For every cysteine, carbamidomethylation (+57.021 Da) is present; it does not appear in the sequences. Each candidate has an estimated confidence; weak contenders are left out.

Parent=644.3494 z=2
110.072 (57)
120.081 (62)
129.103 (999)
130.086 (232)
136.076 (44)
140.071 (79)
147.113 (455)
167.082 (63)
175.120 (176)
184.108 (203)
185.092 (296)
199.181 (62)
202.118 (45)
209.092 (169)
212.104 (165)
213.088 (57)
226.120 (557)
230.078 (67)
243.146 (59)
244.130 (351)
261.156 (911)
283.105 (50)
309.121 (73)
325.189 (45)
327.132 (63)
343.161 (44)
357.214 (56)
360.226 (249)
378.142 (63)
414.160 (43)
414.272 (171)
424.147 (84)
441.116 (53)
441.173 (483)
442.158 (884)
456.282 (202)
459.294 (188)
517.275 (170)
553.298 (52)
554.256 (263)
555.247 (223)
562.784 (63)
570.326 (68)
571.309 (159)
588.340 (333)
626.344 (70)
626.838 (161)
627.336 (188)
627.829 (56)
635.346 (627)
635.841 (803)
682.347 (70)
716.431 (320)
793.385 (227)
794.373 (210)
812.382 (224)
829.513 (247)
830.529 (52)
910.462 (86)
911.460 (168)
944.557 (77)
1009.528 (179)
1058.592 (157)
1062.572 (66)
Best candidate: QTNDLKEVVNK (confident, 99%)
Elemental formula: C54H94N16O20
Bonds covered: 9 of 10
Measured neutral mass: 1286.684 Da
Residues whose order the peaks leave open: Q1-T2
Peak annotations:
m/z 129.103: y_1-18
m/z 261.156: y_2
m/z 442.158: b_4-17
m/z 635.841: precursor-17^2+
m/z 635.346: precursor-18^2+
m/z 441.173: b_4-18
m/z 147.113: y_1
m/z 244.130: y_2-17
m/z 588.340: y_5
m/z 716.431: y_6
m/z 554.256: b_5-18
m/z 360.226: y_3
m/z 829.513: y_7
m/z 130.086: y_1-17
m/z 812.382: b_7-17
m/z 555.247: b_5-17
m/z 456.282: int KEVV
m/z 459.294: y_4
m/z 1009.528: b_9-18
m/z 911.460: b_8-17
m/z 212.104: b_2-18
m/z 571.309: y_5-17
m/z 1058.592: y_9
m/z 910.462: b_8-18
m/z 944.557: y_8
m/z 682.347: b_6-18
m/z 570.326: y_5-18
m/z 230.078: int ND
m/z 327.132: b_3-17
m/z 562.784: b_10-17^2+
m/z 243.146: y_2-18
m/z 213.088: b_2-17
m/z 357.214: int DLK
m/z 202.118: a_2
m/z 343.161: int NDL

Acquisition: The analysed material came from Homo sapiens. Dissociation method: HCD.